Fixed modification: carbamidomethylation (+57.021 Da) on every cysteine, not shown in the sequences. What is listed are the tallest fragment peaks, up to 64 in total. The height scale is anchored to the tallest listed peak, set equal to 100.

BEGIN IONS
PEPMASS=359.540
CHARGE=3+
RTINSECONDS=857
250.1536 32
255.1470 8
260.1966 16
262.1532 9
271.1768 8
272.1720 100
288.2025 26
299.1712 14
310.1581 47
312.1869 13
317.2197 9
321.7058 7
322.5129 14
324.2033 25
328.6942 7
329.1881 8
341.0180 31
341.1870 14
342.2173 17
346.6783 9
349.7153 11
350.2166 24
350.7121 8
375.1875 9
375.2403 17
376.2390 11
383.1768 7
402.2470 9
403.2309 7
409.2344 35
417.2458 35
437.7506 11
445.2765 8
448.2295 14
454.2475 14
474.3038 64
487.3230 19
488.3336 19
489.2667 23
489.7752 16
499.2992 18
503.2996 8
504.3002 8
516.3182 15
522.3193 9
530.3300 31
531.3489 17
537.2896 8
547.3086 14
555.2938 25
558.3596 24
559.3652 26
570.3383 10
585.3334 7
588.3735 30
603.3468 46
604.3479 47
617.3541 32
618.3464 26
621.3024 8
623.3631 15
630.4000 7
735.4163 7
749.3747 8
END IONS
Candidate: VK[+226.0776]TLHPR
How sure: 90%
PTMs: biotinylation on K2
Theoretical neutral mass: 1075.5961 Da
Explained intensity: 21%
From protein: Bifunctional purine biosynthesis protein PurH (purH, Q1D898)
Position in protein: 61-67
Protein's organism: Myxococcus xanthus
Measured neutral mass: 1075.598 Da
Residues the ladder does not order: P6-R7
Ion assignments:
y2-17	255.1470
y2	272.1720
y5^2	312.1869
b5^2	403.2309
y3	409.2344
b2	454.2475
y6^2	489.2667
y4	522.3193
b3-18	537.2896
b3	555.2938
y5	623.3631

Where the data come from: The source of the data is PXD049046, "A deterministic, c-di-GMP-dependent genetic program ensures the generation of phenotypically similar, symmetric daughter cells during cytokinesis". Species of origin: Myxococcus xanthus. The sample: material: cells; treatment: biotin 100 µM and cephalexin 35 µg/ml; time: 4 h; medium: 1% CTT liquid medium; extract: streptavidin enrichment of biotinylated proteins, on-bead tryptic digest. Cleaved with trypsin. The spectra come from Orbitrap Exploris 480, and fragmentation was by HCD.